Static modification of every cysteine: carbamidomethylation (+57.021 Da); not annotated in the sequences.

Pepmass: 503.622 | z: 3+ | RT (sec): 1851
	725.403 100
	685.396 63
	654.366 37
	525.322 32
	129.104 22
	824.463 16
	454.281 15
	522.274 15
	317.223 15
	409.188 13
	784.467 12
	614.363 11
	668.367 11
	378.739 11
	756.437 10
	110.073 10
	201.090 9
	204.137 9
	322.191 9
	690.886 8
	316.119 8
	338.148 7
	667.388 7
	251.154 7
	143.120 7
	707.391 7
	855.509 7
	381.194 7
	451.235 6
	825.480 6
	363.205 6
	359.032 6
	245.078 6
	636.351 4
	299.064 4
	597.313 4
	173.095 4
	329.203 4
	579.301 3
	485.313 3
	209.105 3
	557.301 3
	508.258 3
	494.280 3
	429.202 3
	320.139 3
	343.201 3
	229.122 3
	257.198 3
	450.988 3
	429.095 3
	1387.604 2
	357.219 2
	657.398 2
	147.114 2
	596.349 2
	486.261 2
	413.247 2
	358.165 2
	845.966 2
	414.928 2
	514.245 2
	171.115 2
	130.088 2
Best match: KKLDEAVAEAHLGK - near certain, 99%
Monoisotopic mass: 1507.8358 Da
Intensity explained: 84%
Backbone bonds with an ion: 12 of 13
Protein's organism: Homo sapiens
Annotation:
imm H	110.07
b2^2	129.10
y1-NH3	130.09
int. AV-CO	143.12
y1	147.11
int. AV	171.12
int. EA-CO	173.10
int. EA	201.09
y2	204.14
int. AH	209.11
int. LD	229.12
int. DE	245.08
int. HL	251.15
b2	257.20
int. DEA	316.12
y3	317.22
int. EAH-H2O	320.14
int. AHL	322.19
int. EAH	338.15
b6^2	343.20
int. KLD	357.22
int. LDE	358.17
y7^2	363.21
int. AEAH	409.19
int. LDEA	429.20
int. EAHL	451.24
y4	454.28
b4	485.31
int. KLDE	486.26
y5	525.32
b5-H2O	596.35
b5	614.36
y6-H2O	636.35
y6	654.37
a6	657.40
b6-H2O	667.39
b6-NH3	668.37
b6	685.40
y13^2	690.89
y7-H2O	707.39
y7	725.40
b7	784.47
y8	824.46
b8	855.51

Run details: The sample is from Homo sapiens. The method of fragmentation was HCD.